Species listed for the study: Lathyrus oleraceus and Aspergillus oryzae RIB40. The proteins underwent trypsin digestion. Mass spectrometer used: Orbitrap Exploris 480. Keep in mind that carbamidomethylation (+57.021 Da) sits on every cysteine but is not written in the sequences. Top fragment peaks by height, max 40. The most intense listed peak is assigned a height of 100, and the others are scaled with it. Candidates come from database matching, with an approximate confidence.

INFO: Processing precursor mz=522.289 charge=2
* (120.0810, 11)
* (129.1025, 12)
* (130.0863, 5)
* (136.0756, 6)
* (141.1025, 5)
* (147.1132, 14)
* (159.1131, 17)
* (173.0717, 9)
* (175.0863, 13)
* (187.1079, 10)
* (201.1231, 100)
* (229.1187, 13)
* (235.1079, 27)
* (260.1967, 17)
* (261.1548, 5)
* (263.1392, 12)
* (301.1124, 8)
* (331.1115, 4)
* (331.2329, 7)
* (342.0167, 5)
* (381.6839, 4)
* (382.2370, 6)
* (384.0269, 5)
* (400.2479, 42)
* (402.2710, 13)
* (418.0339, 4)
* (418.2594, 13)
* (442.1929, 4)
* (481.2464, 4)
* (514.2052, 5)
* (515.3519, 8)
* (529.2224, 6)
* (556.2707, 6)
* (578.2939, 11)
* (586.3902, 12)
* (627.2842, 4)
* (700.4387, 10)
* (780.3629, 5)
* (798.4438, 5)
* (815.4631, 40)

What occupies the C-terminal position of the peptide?
Lysine, i.e. K.

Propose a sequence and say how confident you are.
{"DIDNAIAALK": "99%"}

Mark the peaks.
a2 201.1231, y8 815.4631, y2 260.1967, y1 147.1132, b2 229.1187, y4 402.2710, y6 586.3902, y1-H2O 129.1025, y7 700.4387, int DNA 301.1124, y5 515.3519, y3 331.2329, b5 529.2224, y1-NH3 130.0863, y8-NH3 798.4438

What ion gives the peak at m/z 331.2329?
The peak at m/z 331.2329 is y3: the last 3 residues (ALK), charge 1+.